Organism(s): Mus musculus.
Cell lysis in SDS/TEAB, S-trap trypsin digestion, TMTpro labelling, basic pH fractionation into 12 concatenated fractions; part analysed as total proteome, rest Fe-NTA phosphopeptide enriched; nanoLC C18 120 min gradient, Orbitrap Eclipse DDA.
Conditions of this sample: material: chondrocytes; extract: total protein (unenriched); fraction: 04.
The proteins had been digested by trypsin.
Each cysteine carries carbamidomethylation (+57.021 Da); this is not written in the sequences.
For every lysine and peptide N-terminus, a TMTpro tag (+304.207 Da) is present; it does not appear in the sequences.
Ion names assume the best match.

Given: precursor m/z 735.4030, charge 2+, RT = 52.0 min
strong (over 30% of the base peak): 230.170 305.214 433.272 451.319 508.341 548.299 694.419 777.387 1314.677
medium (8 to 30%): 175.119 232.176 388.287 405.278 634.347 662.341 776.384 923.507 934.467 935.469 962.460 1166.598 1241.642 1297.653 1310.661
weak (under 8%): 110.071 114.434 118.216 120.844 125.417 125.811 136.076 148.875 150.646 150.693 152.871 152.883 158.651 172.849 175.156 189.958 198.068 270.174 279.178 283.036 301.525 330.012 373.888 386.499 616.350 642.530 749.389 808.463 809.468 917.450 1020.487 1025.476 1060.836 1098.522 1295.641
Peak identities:
508.341 → y2
305.214 → tag ion
548.299 → b2
694.419 → y3
433.272 → b1
451.319 → y1
776.384 → b4
662.341 → b3
962.460 → b5
405.278 → a1
934.467 → a5
634.347 → a3
809.468 → y4 M+1
808.463 → y4
Top candidate: QDNNWGK
Match probability: 0.99
PTMs: only the fixed ones
Theoretical neutral mass: 1468.7920 Da
Backbone bonds with an ion: 6 of 6
Protein match: Galectin-3 (Lgals3, P16110)
Location: 191-197
Order taken from the database: none